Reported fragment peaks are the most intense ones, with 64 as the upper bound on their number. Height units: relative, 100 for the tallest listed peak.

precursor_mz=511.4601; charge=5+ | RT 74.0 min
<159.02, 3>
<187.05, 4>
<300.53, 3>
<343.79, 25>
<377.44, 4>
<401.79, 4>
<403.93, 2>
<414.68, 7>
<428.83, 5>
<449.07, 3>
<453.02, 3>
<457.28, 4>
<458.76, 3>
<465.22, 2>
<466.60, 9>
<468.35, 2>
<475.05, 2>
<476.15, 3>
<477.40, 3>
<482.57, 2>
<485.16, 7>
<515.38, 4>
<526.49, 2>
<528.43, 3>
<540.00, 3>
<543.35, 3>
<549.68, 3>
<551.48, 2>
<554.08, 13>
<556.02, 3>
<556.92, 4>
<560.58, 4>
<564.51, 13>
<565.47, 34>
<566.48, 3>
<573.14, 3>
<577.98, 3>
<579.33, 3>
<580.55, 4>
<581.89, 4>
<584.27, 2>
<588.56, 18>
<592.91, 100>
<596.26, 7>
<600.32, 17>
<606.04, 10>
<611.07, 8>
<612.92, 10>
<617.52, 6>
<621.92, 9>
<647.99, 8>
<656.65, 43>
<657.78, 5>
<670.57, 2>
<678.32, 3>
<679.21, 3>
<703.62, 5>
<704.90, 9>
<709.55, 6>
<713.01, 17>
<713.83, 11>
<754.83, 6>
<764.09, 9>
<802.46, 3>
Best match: DAIKYLNEHNILTPEGEQHKFG (99%)
Precursor error: -0.7 ppm; Explained intensity: 24%; Observed mass: 2552.264 Da; Residues the ladder does not order: D1-A2, I3-I11, T13-P14, G16-G22
Annotated peaks:
<159.02, 3> [?]
<187.05, 4> [b_2]
<300.53, 3> [?]
<343.79, 25> [?]
<377.44, 4> [?]
<401.79, 4> [?]
<403.93, 2> [?]
<414.68, 7> [?]
<428.83, 5> [?]
<449.07, 3> [?]
<453.02, 3> [?]
<457.28, 4> [?]
<458.76, 3> [?]
<465.22, 2> [?]
<466.60, 9> [y_8^2]
<468.35, 2> [?]
<475.05, 2> [?]
<476.15, 3> [?]
<477.40, 3> [?]
<482.57, 2> [?]
<485.16, 7> [?]
<515.38, 4> [?]
<526.49, 2> [?]
<528.43, 3> [?]
<540.00, 3> [?]
<543.35, 3> [?]
<549.68, 3> [?]
<551.48, 2> [?]
<554.08, 13> [?]
<556.02, 3> [?]
<556.92, 4> [?]
<560.58, 4> [?]
<564.51, 13> [?]
<565.47, 34> [y_10^2]
<566.48, 3> [?]
<573.14, 3> [?]
<577.98, 3> [?]
<579.33, 3> [?]
<580.55, 4> [?]
<581.89, 4> [?]
<584.27, 2> [?]
<588.56, 18> [?]
<592.91, 100> [?]
<596.26, 7> [?]
<600.32, 17> [?]
<606.04, 10> [?]
<611.07, 8> [?]
<612.92, 10> [y_11-H2O^2]
<617.52, 6> [?]
<621.92, 9> [y_11^2]
<647.99, 8> [?]
<656.65, 43> [b_11^2]
<657.78, 5> [?]
<670.57, 2> [?]
<678.32, 3> [?]
<679.21, 3> [?]
<703.62, 5> [?]
<704.90, 9> [?]
<709.55, 6> [?]
<713.01, 17> [b_12^2]
<713.83, 11> [?]
<754.83, 6> [?]
<764.09, 9> [?]
<802.46, 3> [y_7]

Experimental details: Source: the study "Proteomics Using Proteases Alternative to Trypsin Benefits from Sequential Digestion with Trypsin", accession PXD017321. The sample material stems from Schizosaccharomyces pombe OY26. Sample conditions: strain: oy26; material: whole cell lysate; extract: in-gel digest with AspN. Digestion protease: Asp-N. Acquisition: CID on LTQ Orbitrap Elite. MS2 resolution: low (0.5 m/z tolerance).